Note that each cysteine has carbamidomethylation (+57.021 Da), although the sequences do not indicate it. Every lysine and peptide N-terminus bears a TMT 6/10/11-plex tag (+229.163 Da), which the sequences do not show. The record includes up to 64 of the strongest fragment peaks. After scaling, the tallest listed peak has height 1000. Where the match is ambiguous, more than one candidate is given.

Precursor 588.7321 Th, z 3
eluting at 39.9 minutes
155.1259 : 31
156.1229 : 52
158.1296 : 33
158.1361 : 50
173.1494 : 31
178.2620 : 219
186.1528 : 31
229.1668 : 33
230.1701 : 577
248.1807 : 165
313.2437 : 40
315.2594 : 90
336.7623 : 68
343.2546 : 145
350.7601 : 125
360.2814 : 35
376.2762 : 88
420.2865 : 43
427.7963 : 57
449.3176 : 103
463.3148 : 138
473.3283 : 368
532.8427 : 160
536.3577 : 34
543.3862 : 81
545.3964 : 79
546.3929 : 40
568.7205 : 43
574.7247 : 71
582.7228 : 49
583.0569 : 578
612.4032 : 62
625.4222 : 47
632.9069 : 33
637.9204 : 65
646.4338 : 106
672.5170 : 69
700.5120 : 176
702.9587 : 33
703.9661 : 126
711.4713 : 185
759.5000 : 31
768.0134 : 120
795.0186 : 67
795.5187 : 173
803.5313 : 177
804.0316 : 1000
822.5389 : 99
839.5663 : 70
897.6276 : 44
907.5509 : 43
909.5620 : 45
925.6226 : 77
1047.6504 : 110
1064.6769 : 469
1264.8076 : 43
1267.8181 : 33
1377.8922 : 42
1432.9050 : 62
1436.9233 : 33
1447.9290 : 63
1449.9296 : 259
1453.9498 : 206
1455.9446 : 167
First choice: LKPGAPLRPK [99%]
Elemental formula: C74[13C]12H149N18[15N]3O17 | Calculated monoisotopic mass: 1763.1754 Da | Bond coverage: 6 of 9 | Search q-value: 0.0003 | Precursor neutral mass: 1763.174 Da | Order taken from the database: P3-G4, P6-R8
Explained peaks:
155.1259 : 31 (none)
156.1229 : 52 (none)
158.1296 : 33 (none)
158.1361 : 50 (none)
173.1494 : 31 (none)
178.2620 : 219 (none)
186.1528 : 31 (none)
229.1668 : 33 (none)
230.1701 : 577 (tag ion)
248.1807 : 165 (none)
313.2437 : 40 (none)
315.2594 : 90 (a1)
336.7623 : 68 (none)
343.2546 : 145 (b1)
350.7601 : 125 (b2^2)
360.2814 : 35 (none)
376.2762 : 88 (y1)
420.2865 : 43 (y5^2)
427.7963 : 57 (b4^2)
449.3176 : 103 (none)
463.3148 : 138 (b5^2)
473.3283 : 368 (y2)
532.8427 : 160 (y8^2)
536.3577 : 34 (none)
543.3862 : 81 (none)
545.3964 : 79 (none)
546.3929 : 40 (none)
568.7205 : 43 (none)
574.7247 : 71 (none)
582.7228 : 49 (parent-H2O^3)
583.0569 : 578 (parent-NH3^3)
612.4032 : 62 (y3-NH3)
625.4222 : 47 (none)
632.9069 : 33 (none)
637.9204 : 65 (b8-NH3^2)
646.4338 : 106 (b8^2)
672.5170 : 69 (a2)
700.5120 : 176 (b2)
702.9587 : 33 (y9-NH3^2)
703.9661 : 126 (none)
711.4713 : 185 (y9^2)
759.5000 : 31 (none)
768.0134 : 120 (none)
795.0186 : 67 (none)
795.5187 : 173 (none)
803.5313 : 177 (none)
804.0316 : 1000 (none)
822.5389 : 99 (y5-NH3)
839.5663 : 70 (y5)
897.6276 : 44 (a5)
907.5509 : 43 (none)
909.5620 : 45 (none)
925.6226 : 77 (b5)
1047.6504 : 110 (y8-NH3)
1064.6769 : 469 (y8)
1264.8076 : 43 (none)
1267.8181 : 33 (none)
1377.8922 : 42 (none)
1432.9050 : 62 (none)
1436.9233 : 33 (none)
1447.9290 : 63 (none)
1449.9296 : 259 (none)
1453.9498 : 206 (none)
1455.9446 : 167 (none)

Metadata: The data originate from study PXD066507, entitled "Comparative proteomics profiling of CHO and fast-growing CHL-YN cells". Organism(s): Cricetulus griseus. The sample: tmt channels: CHO-K1-IgG cells, CHL-YN-IgG cells, lung tissue (triplicates); fraction: 23. The peptides result from digestion with trypsin. Instrument: Orbitrap Fusion Lumos; fragmentation: HCD.